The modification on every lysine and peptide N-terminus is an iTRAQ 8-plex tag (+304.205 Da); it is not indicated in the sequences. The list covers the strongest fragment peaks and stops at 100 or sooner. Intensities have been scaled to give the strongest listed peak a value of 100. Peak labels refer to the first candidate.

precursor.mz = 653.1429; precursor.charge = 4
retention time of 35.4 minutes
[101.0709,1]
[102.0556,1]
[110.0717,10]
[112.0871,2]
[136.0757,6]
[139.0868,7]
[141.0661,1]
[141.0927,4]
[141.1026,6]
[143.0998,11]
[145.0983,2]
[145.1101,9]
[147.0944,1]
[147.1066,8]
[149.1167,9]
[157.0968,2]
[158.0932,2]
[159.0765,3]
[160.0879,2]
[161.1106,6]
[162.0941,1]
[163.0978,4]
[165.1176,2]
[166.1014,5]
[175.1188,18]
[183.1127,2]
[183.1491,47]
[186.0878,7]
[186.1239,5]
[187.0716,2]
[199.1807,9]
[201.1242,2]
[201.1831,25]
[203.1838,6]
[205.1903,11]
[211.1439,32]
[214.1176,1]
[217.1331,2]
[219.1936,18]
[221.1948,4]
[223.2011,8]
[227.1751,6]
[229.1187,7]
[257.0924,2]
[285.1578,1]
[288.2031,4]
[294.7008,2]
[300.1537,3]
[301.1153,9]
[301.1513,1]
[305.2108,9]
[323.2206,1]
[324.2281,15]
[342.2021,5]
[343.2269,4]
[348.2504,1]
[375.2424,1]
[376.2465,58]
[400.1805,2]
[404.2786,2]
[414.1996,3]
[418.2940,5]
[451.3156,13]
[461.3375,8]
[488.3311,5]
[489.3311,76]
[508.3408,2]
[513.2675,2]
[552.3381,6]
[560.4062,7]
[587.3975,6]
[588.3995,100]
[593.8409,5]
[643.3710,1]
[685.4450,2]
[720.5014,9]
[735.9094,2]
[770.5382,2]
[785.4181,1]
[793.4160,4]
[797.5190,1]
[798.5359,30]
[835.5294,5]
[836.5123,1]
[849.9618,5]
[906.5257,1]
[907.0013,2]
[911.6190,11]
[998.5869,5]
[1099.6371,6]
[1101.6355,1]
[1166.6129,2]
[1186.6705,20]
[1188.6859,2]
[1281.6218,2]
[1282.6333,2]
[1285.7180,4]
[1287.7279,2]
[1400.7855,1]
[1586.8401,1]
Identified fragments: {"112.0871": "R-NH3 immonium", "136.0757": "Y immonium", "158.0932": "y1-NH3", "159.0765": "int DA-CO", "175.1188": "y1", "183.1491": "int PI-CO", "186.0878": "int AN", "186.1239": "int NV-CO", "187.0716": "int DA", "199.1807": "int IL-CO", "201.1242": "int LD-CO", "211.1439": "int PI", "214.1176": "int NV", "227.1751": "int IL", "229.1187": "int LD", "288.2031": "y2", "300.1537": "int LDA", "301.1153": "int DAN", "301.1513": "int NVS", "305.2108": "cleaved tag", "324.2281": "int PIL", "342.2021": "int LLD", "348.2504": "a1", "376.2465": "b1", "400.1805": "int DANV", "414.1996": "int LDAN", "461.3375": "a2", "489.3311": "b2", "552.3381": "int PILLD", "560.4062": "a3", "588.3995": "b3", "593.8409": "y7^2", "643.3710": "y8^2", "685.4450": "b4", "720.5014": "y3", "735.9094": "y10^2", "770.5382": "a5", "793.4160": "y11^2", "798.5359": "b5", "835.5294": "y4", "849.9618": "y12^2", "911.6190": "b6", "998.5869": "y5", "1099.6371": "y6", "1186.6705": "y7", "1285.7180": "y8"}
Sequence: AIVPILLDANVSTYDKIR 0.99
Modifications: only the fixed ones | Molecular formula: C105[13C]14H201N29[15N]2O33 | Monoisotopic mass: 2608.5413 Da | Precursor mass error: +0.4 ppm | Bond coverage: 16 of 17 | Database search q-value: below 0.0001 | Measured neutral mass: 2608.542 Da

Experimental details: This sample is of Acanthochromis polyacanthus origin. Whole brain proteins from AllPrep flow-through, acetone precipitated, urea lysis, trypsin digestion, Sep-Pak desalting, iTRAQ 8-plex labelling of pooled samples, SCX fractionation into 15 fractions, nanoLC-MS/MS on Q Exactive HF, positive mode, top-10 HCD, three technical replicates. Sample details: material: whole brain; time: juvenile, 5 weeks old; extract: protein, tryptic peptides, SCX fractionated; mixed channels: control and elevated CO2 (short-term, long-term, inter-generational) for sensitive and tolerant parental phenotypes. Proteins were cut into peptides with trypsin. Instrument used: Q Exactive HF.